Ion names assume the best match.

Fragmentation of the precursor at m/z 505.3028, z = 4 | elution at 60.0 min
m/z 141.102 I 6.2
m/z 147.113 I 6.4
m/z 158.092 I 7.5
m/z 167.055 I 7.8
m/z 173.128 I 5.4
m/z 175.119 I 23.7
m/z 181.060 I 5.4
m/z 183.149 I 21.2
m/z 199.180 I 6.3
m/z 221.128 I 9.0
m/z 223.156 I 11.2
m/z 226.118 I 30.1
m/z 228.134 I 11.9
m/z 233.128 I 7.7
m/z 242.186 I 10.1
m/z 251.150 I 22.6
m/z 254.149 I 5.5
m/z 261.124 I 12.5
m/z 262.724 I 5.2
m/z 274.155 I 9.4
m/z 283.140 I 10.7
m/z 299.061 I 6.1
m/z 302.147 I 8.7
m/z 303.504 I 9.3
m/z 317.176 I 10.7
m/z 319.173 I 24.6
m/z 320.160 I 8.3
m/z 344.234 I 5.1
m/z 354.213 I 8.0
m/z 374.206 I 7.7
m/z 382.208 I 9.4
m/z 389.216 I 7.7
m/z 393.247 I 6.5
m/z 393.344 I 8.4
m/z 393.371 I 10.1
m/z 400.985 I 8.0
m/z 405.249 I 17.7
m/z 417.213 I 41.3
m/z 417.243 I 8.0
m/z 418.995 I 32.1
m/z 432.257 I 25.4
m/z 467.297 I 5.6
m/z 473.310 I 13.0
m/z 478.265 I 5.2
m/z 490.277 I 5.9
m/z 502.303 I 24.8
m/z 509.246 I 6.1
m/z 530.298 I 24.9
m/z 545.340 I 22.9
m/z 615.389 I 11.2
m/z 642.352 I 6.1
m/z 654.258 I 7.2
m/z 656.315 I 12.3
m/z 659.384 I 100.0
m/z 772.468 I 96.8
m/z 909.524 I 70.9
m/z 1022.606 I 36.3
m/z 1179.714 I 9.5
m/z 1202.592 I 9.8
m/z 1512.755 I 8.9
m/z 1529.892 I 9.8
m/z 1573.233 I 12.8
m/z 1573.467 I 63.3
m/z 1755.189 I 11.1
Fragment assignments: y6 = 659.38, y7 = 772.47, y8 = 909.52, y9 = 1022.61, PQ internal = 226.12, y4 = 432.26, b4 = 502.30, y3 = 319.17, y1 = 175.12, y5 = 545.34, LH internal = 251.15, b3 = 405.25, YP internal = 261.12, IN internal = 228.13, LH-CO internal = 223.16, b5 = 615.39, PQG internal = 283.14, b2 = 242.19, PQGV internal = 382.21, y3-NH3 = 302.15, YPL internal = 374.21, KYP internal = 389.22, YP-CO internal = 233.13, y1-NH3 = 158.09, y6-NH3 = 642.35
Top hit: LKYPLPQGVLHINIISGR [99%]
Modified residues: none | Calculated monoisotopic mass: 2017.1837 Da | Intensity explained: 58% | Backbone bonds with an ion: 12 of 17 | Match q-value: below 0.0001 | Residues the ladder does not order: L1-K2, P6-V9, S16-G17

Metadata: Source organism: Schistosoma mansoni. Recorded for this sample: material: esophageal fragment; time: adult, 45 days after mouse infection. The sample was digested using trypsin.